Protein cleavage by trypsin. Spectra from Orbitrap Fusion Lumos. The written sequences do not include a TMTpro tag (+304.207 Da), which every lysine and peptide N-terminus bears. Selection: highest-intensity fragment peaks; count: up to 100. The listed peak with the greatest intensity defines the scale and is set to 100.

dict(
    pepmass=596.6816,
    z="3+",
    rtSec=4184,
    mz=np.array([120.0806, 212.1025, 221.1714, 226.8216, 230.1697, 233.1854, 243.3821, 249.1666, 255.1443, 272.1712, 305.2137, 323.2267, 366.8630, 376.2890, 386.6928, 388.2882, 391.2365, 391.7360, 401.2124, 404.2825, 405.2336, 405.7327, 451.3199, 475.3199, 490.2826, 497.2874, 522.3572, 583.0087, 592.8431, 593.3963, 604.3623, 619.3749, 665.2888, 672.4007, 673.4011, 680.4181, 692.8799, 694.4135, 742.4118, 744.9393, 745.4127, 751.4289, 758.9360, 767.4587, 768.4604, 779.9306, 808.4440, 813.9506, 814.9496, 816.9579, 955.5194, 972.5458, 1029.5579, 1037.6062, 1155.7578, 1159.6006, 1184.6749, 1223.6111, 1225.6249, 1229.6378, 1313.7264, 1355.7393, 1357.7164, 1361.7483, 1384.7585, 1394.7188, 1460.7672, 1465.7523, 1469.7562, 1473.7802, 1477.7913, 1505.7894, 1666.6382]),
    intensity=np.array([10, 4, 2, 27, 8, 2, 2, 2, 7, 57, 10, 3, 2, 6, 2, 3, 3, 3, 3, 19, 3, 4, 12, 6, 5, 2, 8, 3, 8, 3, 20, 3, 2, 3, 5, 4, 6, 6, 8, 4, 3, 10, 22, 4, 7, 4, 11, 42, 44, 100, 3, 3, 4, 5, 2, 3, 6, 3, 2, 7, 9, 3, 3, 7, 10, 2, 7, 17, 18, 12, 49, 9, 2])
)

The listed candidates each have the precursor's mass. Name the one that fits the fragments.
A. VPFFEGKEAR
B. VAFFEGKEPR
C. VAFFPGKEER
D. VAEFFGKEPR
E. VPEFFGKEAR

The answer is VAEFFGKEPR, option D.

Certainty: 99%
Peak identities: 120.0806 is immonium F, 255.1443 is y2-NH3, 272.1712 is y2, 305.2137 is whole tag, 376.2890 is a1, 401.2124 is y3, 404.2825 is b1, 475.3199 is b2, 592.8431 is y7²⁺, 604.3623 is b3, 619.3749 is internal GKE, 692.8799 is y9²⁺, 694.4135 is b7²⁺, 751.4289 is b4, 758.9360 is b8²⁺, 955.5194 is b6, 1037.6062 is y6, 1184.6749 is y7, 1313.7264 is y8, 1384.7585 is y9